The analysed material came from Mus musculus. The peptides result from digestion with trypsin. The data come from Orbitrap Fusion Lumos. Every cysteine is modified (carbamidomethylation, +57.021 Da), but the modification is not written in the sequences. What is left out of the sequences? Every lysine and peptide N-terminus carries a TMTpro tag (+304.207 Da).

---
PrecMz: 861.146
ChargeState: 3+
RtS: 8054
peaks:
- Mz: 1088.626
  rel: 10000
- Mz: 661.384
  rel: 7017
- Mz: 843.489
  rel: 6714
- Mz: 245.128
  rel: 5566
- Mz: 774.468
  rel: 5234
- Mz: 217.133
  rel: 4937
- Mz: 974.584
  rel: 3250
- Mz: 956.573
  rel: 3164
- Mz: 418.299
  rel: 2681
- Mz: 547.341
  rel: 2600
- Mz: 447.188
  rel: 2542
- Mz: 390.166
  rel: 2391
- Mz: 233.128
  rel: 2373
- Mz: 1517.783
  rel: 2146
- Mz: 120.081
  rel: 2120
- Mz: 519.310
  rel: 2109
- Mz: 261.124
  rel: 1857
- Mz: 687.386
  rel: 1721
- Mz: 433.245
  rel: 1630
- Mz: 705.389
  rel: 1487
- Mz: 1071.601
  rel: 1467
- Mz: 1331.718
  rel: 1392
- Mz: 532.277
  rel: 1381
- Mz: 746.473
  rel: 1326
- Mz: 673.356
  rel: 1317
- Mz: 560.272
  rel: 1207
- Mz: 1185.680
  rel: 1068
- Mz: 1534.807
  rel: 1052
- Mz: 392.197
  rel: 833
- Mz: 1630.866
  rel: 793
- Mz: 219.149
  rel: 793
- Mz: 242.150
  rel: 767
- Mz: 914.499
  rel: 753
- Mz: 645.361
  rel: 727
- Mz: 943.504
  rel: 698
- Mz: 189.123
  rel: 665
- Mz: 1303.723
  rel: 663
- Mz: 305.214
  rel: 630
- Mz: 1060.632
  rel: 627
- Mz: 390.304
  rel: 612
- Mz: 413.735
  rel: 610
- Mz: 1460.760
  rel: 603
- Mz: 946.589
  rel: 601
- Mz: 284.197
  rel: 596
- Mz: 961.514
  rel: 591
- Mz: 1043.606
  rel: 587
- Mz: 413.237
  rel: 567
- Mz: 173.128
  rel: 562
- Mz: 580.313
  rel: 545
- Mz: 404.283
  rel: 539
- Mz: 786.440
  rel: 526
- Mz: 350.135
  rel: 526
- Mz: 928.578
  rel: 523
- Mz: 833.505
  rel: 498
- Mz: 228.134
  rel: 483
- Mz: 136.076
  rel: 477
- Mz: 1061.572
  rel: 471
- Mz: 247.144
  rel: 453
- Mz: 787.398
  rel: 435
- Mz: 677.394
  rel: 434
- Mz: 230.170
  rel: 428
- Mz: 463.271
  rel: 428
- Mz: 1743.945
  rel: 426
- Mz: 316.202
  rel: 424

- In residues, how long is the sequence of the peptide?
  Peptide length = 20 residues.

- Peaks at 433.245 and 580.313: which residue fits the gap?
  The interval measures 147.068 and matches phenylalanine (F), residue mass 147.068.

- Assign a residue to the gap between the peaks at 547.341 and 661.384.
  Taking the difference yields 114.043, in agreement with asparagine (N), residue mass 114.043.

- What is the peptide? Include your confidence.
  LENLSLNPYEGLLLQFPFVA
Match probability: 99%

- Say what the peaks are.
  * 189.123 = y2
* 433.245 = y4
* 580.313 = y5
* 418.299 = b1
* 547.341 = b2
* 661.384 = b3
* 774.468 = b4
* 974.584 = b6
* 1088.626 = b7
* 1185.680 = b8
* 1534.807 = b11
* 843.489 = b5-H2O
* 956.573 = b6-H2O
* 1071.601 = b7-NH3
* 1331.718 = b9-NH3
* 1460.760 = b10-NH3
* 1517.783 = b11-NH3
* 1630.866 = b12-NH3
* 1743.945 = b13-NH3
* 390.304 = a1
* 746.473 = a4
* 946.589 = a6
* 1060.632 = a7
* 217.133 = internal FP-CO
* 219.149 = internal FV-CO
* 228.134 = internal NL
* 233.128 = internal PY-CO
* 242.150 = internal LQ
* 245.128 = internal FP
* 247.144 = internal FV
* 261.124 = internal PY
* 284.197 = internal GLL
* 350.135 = internal YEG
* 390.166 = internal PYE
* 392.197 = internal FPF
* 413.237 = internal EGLL
* 447.188 = internal PYEG
* 560.272 = internal PYEGL
* 673.356 = internal PYEGLL
* 120.081 = imm F
* 136.076 = imm Y
* 305.214 = cleaved tag

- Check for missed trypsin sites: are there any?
  No missed sites.

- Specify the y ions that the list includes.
  y2, y4 and y5.

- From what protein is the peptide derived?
  Amino acid transporter heavy chain SLC3A2 (Slc3a2, P10852), residues 507 to 526.

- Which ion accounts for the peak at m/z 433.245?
  At m/z 433.245: y4, corresponding to the last 4 residues (PFVA), charge 1+.